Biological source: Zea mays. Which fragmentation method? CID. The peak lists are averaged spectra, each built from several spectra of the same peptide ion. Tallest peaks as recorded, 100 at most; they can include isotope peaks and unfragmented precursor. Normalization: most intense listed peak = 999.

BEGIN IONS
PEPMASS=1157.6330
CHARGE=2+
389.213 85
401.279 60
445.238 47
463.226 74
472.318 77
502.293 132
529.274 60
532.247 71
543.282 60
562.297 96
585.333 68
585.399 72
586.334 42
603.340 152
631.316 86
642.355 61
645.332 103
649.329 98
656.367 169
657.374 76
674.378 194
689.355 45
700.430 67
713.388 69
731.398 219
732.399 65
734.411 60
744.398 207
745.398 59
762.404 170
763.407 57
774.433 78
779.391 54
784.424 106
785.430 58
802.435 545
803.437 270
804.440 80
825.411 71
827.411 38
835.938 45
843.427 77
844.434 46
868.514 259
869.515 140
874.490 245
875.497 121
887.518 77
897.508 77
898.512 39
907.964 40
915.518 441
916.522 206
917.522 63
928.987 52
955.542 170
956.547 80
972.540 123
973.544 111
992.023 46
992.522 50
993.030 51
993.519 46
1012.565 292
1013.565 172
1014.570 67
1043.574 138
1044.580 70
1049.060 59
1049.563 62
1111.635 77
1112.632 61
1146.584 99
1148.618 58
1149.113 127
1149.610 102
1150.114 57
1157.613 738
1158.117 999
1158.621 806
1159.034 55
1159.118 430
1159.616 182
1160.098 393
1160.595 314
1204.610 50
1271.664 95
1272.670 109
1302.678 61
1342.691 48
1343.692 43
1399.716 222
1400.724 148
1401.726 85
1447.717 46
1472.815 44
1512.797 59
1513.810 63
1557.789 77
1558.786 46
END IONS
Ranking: {"AFIGLTAGAIGAC(+57.02)VGSPADLALIR": 0.99}
Modifications: carbamidomethylation on C13; Formula: C103H172N28O30S; Calculated monoisotopic mass: 2313.2515 Da; Explained intensity: 73%; Cleavages seen: 18 of 23; Order not fixed by the main ion series: A1-I3, P17-A18, L22-R24
Marked peaks:
m/z 389.213: b4
m/z 401.279: y3
m/z 472.318: y4
m/z 502.293: b5
m/z 585.333: b6-H2O
m/z 585.399: y5
m/z 586.334: b6-H2O 13C
m/z 603.340: b6
m/z 656.367: b7-H2O
m/z 657.374: b7-H2O 13C
m/z 674.378: b7
m/z 700.430: y6
m/z 713.388: b8-H2O
m/z 731.398: b8
m/z 732.399: b8 13C
m/z 774.433: a9
m/z 784.424: b9-H2O
m/z 785.430: b9-H2O 13C
m/z 802.435: b9
m/z 803.437: b9 13C
m/z 804.440: b9 13C2
m/z 868.514: y8
m/z 869.515: y8 13C
m/z 887.518: a10
m/z 897.508: b10-H2O
m/z 898.512: b10-H2O 13C
m/z 915.518: b10
m/z 916.522: b10 13C
m/z 917.522: b10 13C2
m/z 955.542: y9
m/z 956.547: y9 13C
m/z 972.540: b11
m/z 973.544: b11 13C
m/z 992.023: y21++
m/z 992.522: y21++ 13C
m/z 993.030: y21++ 13C2
m/z 993.519: y21++ 13C3
m/z 1012.565: y10
m/z 1013.565: y10 13C
m/z 1014.570: y10 13C2
m/z 1043.574: b12
m/z 1044.580: b12 13C
m/z 1111.635: y11
m/z 1112.632: y11 13C
m/z 1148.618: prec-H2O++
m/z 1149.113: prec-NH3++
m/z 1149.610: prec-NH3++ 13C
m/z 1150.114: prec-NH3++ 13C2
m/z 1157.613: prec++
m/z 1158.117: prec++ 13C
m/z 1158.621: prec++ 13C2
m/z 1159.118: prec++ 13C3
m/z 1271.664: y12
m/z 1272.670: y12 13C
m/z 1302.678: b14
m/z 1342.691: y13
m/z 1343.692: y13 13C
m/z 1399.716: y14
m/z 1400.724: y14 13C
m/z 1401.726: y14 13C2
m/z 1512.797: y15
m/z 1513.810: y15 13C